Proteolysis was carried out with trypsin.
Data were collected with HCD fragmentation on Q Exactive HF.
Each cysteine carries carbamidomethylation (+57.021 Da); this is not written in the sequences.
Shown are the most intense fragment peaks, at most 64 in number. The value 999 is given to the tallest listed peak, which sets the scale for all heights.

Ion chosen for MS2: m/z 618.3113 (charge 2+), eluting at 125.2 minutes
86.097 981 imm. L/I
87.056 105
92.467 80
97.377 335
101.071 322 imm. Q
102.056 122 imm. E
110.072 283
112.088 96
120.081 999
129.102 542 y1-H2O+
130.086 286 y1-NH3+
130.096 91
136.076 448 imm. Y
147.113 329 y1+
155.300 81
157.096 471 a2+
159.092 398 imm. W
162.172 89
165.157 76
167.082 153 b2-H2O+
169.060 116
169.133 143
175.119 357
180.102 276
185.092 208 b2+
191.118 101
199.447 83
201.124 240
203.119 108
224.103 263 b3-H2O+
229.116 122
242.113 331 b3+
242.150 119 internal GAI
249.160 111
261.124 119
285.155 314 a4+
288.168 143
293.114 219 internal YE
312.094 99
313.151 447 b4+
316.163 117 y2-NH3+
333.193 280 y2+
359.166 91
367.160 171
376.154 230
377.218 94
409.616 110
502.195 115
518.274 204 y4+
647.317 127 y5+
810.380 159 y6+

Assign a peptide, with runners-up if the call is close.
PSGAIYEGQWK, confident, 99%

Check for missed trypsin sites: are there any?
None were missed.

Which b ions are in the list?
b2, b3 and b4.